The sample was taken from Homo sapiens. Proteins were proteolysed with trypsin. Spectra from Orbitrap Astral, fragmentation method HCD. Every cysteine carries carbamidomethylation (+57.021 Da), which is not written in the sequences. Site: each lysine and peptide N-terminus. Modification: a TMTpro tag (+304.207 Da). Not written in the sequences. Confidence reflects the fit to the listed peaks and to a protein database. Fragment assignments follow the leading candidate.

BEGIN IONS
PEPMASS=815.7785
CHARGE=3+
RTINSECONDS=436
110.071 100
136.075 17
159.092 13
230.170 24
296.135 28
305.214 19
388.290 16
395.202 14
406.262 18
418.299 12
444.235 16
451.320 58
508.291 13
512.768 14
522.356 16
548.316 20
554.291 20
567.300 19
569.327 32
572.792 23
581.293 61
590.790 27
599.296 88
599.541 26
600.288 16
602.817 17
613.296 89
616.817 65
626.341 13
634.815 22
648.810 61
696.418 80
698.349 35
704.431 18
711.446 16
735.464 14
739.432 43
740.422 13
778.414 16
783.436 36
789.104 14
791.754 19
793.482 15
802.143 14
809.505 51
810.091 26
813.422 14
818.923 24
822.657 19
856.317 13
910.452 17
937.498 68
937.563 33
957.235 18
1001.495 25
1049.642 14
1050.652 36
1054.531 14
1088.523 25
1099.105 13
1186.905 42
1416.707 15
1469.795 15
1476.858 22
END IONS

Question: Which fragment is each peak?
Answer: 451.320 [y1 +K], 522.356 [y2 +A], 696.418 [y4 +SS], 809.505 [y5 +I], 937.563 [y6 +Q], 1050.652 [y7 +L], 406.262 [b1 +T], 569.327 [b2 +Y], 626.341 [b3 +G], 739.432 [b4 +L], 1001.495 [b6 +M[Oxidation]D], 1088.523 [b7 +S], 613.296 [b8++ +H], 648.810 [b9++ +A], 698.349 [b10++ +V], 818.923 [b12++ +LQ], 937.498 [b6-CH4SO], 296.135 [int. SHA], 395.202 [int. SHAV], 110.071 [immonium H], 136.075 [immonium Y], 305.214 [cleaved tag]

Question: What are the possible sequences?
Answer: TYGLM[Oxidation]DSHAVLQISSAK - 0.99